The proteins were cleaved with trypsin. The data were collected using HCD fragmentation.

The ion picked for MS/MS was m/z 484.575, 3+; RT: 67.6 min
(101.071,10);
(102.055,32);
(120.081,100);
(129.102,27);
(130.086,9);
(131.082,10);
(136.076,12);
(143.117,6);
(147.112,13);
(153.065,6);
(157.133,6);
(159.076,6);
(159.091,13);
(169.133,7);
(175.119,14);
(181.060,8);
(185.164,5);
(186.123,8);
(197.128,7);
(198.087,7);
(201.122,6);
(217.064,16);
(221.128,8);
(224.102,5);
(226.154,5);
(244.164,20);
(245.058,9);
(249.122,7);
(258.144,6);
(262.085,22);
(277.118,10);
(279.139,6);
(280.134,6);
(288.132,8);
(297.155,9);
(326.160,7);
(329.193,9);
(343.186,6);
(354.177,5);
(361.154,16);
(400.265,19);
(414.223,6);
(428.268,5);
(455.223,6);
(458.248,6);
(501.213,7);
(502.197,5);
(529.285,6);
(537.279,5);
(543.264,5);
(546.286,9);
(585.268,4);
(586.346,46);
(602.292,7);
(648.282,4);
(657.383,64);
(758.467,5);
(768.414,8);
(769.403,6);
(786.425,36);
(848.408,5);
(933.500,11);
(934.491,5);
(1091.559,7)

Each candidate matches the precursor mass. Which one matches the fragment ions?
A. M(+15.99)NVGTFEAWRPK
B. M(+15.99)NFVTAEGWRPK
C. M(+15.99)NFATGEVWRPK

(A)
Tally of matched b and y ions: 12 for A, 5 for B and 5 for C.

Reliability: firm
Interpreted peaks: 102.055: immonium E | 120.081: immonium F | 129.102: y1-H2O | 130.086: y1-NH3 | 131.082: GT-CO internal | 147.112: y1 | 159.076: GT internal | 159.091: immonium W | 198.087: b2-CH4SO | 221.128: TF-CO internal | 226.154: y2-H2O | 244.164: y2 | 245.058: b2-NH3 | 249.122: TF internal | 258.144: VGT internal | 262.085: b2 | 277.118: FE internal | 297.155: b3-CH4SO | 329.193: y5 2+ | 343.186: WR internal | 354.177: b4-CH4SO | 361.154: b3 | 400.265: y3 | 414.223: AWR internal | 455.223: b5-CH4SO | 458.248: y7-H2O 2+ | 501.213: b5-H2O | 502.197: b5-NH3 | 537.279: y9-H2O 2+ | 543.264: EAWR internal | 546.286: y9 2+ | 586.346: y4 | 602.292: b6-CH4SO | 648.282: b6-H2O | 657.383: y5 | 768.414: y6-H2O | 769.403: y6-NH3 | 786.425: y6 | 933.500: y7 | 1091.559: y9